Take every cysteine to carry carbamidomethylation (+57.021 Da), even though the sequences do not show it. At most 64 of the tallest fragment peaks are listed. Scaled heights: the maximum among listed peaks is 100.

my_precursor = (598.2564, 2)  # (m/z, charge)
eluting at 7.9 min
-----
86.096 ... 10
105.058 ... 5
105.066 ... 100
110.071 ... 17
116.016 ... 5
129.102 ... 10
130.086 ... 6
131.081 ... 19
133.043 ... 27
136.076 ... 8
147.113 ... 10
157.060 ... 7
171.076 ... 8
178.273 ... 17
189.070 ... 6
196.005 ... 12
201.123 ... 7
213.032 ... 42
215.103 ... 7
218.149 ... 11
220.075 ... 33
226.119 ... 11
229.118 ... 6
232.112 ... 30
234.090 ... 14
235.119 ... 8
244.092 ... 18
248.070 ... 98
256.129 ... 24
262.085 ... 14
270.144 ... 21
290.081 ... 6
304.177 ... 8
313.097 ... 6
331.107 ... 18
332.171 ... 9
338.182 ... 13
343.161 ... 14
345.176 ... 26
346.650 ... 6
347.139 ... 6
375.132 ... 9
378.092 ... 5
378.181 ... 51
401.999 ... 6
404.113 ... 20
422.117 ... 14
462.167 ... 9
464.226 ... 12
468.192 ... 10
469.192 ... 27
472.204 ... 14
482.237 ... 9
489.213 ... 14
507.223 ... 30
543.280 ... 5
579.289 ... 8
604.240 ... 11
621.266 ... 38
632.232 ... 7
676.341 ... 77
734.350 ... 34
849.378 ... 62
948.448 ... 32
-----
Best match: SCVDLNECAK
Certainty: 0.99
Precursor mass error: -2.2 ppm
Intensity explained: 44%
Bond coverage: 8 of 9
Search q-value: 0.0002
Organism: Homo sapiens
Observed mass: 1194.498 Da
Order not fixed by the main ion series: S1-C2
Matched peaks:
-----
86.096 ... 10 Imm-L/I
105.058 ... 5 ?
105.066 ... 100 ?
110.071 ... 17 ?
116.016 ... 5 ?
129.102 ... 10 y_1-H2O
130.086 ... 6 y_1-NH3
131.081 ... 19 ?
133.043 ... 27 Imm-C(cam)
136.076 ... 8 ?
147.113 ... 10 y_1
157.060 ... 7 ?
171.076 ... 8 ?
178.273 ... 17 ?
189.070 ... 6 ?
196.005 ... 12 ?
201.123 ... 7 y_2-NH3
213.032 ... 42 ?
215.103 ... 7 ?
218.149 ... 11 y_2
220.075 ... 33 a_2
226.119 ... 11 ?
229.118 ... 6 ?
232.112 ... 30 ?
234.090 ... 14 ?
235.119 ... 8 ?
244.092 ... 18 ?
248.070 ... 98 b_2
256.129 ... 24 ?
262.085 ... 14 ?
270.144 ... 21 ?
290.081 ... 6 ?
304.177 ... 8 ?
313.097 ... 6 ?
331.107 ... 18 ?
332.171 ... 9 ?
338.182 ... 13 ?
343.161 ... 14 int DLN
345.176 ... 26 ?
346.650 ... 6 ?
347.139 ... 6 b_3
375.132 ... 9 int CVD
378.092 ... 5 ?
378.181 ... 51 y_3
401.999 ... 6 ?
404.113 ... 20 ?
422.117 ... 14 ?
462.167 ... 9 b_4
464.226 ... 12 ?
468.192 ... 10 ?
469.192 ... 27 ?
472.204 ... 14 int DLNE
482.237 ... 9 ?
489.213 ... 14 y_4-H2O
507.223 ... 30 y_4
543.280 ... 5 ?
579.289 ... 8 ?
604.240 ... 11 y_5-NH3
621.266 ... 38 y_5
632.232 ... 7 ?
676.341 ... 77 ?
734.350 ... 34 y_6
849.378 ... 62 y_7
948.448 ... 32 y_8
-----

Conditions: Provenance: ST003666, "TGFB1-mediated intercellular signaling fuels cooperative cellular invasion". Sample organism: Homo sapiens. Conditioned media from leader and follower cultures; label-free LC-MS/MS proteomics on Orbitrap Fusion Lumos, searched against human UniProtKB/Swiss-Prot. Experimental condition: material: conditioned medium; strain: follower subpopulation. Protease: trypsin. How were the spectra acquired? On Thermo Orbitrap Fusion Lumos Tribrid, using HCD.